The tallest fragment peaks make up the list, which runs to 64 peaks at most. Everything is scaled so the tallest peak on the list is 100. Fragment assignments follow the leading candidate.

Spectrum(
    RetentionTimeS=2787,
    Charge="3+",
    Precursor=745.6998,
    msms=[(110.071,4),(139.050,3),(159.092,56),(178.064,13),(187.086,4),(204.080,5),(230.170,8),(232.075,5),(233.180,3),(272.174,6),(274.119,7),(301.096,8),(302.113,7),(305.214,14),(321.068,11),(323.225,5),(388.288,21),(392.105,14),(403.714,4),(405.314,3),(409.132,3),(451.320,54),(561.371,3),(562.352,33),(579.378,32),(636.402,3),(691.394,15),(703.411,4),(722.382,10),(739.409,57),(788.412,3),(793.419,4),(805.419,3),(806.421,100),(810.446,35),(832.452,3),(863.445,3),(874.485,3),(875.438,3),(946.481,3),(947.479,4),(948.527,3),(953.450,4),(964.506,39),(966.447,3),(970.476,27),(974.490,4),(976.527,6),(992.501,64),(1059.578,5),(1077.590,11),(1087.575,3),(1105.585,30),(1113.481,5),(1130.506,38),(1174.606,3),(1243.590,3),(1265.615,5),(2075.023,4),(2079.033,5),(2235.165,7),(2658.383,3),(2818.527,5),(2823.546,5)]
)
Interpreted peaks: 451.320 = y1+ +K[TMTpro], 579.378 = y2+ +Q, 739.409 = y3+ +C[Carbamidomethyl], 810.446 = y4+ +A, 970.476 = y5+ +C[Carbamidomethyl], 1130.506 = y6+ +C[Carbamidomethyl], 1243.590 = y7+ +I, 562.352 = b2+ +K[TMTpro]E, 691.394 = b3+ +E, 806.421 = b4+ +D, 403.714 = b4++, 992.501 = b5+ +W, 1105.585 = b6+ +I, 1265.615 = b7+ +C[Carbamidomethyl], 561.371 = y2-H2O+, 722.382 = y3-NH3+, 793.419 = y4-NH3+, 953.450 = y5-NH3+, 1113.481 = y6-NH3+, 788.412 = b4-H2O+, 974.490 = b5-H2O+, 1087.575 = b6-H2O+, 405.314 = a1+, 964.506 = a5+, 1077.590 = a6+, 204.080 = int. C[Carbamidomethyl]A-CO, 232.075 = int. C[Carbamidomethyl]A, 274.119 = int. IC[Carbamidomethyl], 302.113 = int. DW, 321.068 = int. C[Carbamidomethyl]C[Carbamidomethyl], 392.105 = int. C[Carbamidomethyl]C[Carbamidomethyl]A, 159.092 = Imm-W, 305.214 = intact tag
Proposed peptides:
1) K[TMTpro]EEDWIC[Carbamidomethyl]C[Carbamidomethyl]AC[Carbamidomethyl]QK[TMTpro] (probable, 85%)
2) [TMTpro]-KEEDWIC[Carbamidomethyl]C[Carbamidomethyl]AC[Carbamidomethyl]QK[TMTpro] (outside chance, 10%)
Share of listed intensity explained: 82%
Cleavages seen: 10 of 11
Protein: Myelin-associated oligodendrocyte basic protein (Mobp, Q63327)
Measured neutral mass: 2234.078 Da
Residues the ladder does not order: K1-E2

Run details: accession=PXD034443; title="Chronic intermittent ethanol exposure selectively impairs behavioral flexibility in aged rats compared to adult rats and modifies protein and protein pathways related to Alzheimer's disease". This sample is of Rattus norvegicus origin. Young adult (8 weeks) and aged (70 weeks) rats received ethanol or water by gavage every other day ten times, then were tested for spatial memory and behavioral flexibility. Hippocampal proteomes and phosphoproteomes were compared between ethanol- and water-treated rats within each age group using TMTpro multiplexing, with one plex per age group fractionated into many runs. Conditions of this sample: material: hippocampus; time: young adult (8 weeks old at start); tmt mix: ethanol gavage and water gavage rats; fraction: 19. Digested with trypsin. Analysis was carried out on Q Exactive HF.